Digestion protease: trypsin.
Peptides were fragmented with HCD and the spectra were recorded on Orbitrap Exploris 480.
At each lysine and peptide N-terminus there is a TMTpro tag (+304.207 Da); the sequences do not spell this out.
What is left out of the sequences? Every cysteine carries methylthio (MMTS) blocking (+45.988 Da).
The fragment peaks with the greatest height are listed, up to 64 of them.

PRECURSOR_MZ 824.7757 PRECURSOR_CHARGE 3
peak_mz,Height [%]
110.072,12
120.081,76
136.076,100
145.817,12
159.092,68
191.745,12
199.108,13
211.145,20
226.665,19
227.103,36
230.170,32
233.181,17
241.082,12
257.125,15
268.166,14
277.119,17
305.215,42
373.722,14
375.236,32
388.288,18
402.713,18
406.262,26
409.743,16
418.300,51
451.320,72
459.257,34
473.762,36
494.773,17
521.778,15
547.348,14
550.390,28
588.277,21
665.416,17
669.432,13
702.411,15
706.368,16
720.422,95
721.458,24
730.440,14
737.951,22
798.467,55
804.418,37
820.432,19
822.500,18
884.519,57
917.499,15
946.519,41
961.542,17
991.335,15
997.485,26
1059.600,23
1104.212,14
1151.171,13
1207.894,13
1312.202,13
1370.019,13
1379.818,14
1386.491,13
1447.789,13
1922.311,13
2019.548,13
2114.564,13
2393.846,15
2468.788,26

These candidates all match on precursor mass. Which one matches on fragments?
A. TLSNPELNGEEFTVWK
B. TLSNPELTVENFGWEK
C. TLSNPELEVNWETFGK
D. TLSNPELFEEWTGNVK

D
Matches (b and y ions) = 5 for A, 5 for B, 5 for C and 8 for D.

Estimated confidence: 99%
Assignments:
  120.081 F immonium
  159.092 W immonium
  305.215 intact tag
  406.262 b1
  451.320 y1
  550.390 y2
  702.411 b4-H2O
  720.422 b4
  721.458 y4
  822.500 y5
  946.519 b6
  1059.600 b7